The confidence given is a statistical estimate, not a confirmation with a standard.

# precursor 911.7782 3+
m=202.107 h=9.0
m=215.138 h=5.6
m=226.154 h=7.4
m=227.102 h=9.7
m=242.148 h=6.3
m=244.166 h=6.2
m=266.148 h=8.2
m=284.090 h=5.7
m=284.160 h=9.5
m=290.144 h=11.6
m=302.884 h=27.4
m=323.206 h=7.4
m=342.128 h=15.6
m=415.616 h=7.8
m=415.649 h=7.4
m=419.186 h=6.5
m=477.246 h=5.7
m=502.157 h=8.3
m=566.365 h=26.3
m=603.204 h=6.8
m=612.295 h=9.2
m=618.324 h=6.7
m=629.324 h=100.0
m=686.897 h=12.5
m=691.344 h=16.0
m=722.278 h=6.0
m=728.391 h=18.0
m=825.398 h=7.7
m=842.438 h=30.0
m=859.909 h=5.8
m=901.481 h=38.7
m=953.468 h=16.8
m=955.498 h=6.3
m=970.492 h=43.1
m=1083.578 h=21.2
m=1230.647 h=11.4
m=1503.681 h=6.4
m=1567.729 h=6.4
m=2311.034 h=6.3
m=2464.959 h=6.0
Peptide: (+26)-EKPYFPIPEDC(cam)TFIQNVPLEDR - fairly confident, 85%
Modifications: an acetaldehyde adduct on the N-terminus and carbamidomethylation on C11; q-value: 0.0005; From protein: Heterogeneous nuclear ribonucleoprotein U (Hnrnpu, Q8VEK3); Position in protein: 439-460; Species: Mus musculus; Precursor neutral mass: 2732.313 Da; Order not shown by the fragments: E1-K2, P3-F5, P6-I7, P8-T12, P18-L19, D21-R22
Fragment matches: 226.15 (int. KP), 227.10 (int. PE), 242.15 (int. IQ), 266.15 (b2-H2O), 284.16 (b2), 290.14 (y2), 342.13 (int. PED), 419.19 (y3), 502.16 (int. PEDC(cam)), 603.20 (int. PEDC(cam)T), 612.30 (y5-NH3), 618.32 (int. PYFPI), 629.32 (y5), 691.34 (b5), 728.39 (y6), 842.44 (y7), 901.48 (b7), 953.47 (y8-NH3), 970.49 (y8), 1083.58 (y9), 1230.65 (y10), 1503.68 (b12)

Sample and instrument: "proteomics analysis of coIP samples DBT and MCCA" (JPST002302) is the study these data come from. The sample originates from Mus musculus. Recorded for this sample: treatment: anti-MCCA antibody pull-down. For digestion, trypsin was used. How were the spectra acquired? On Q Exactive, using HCD.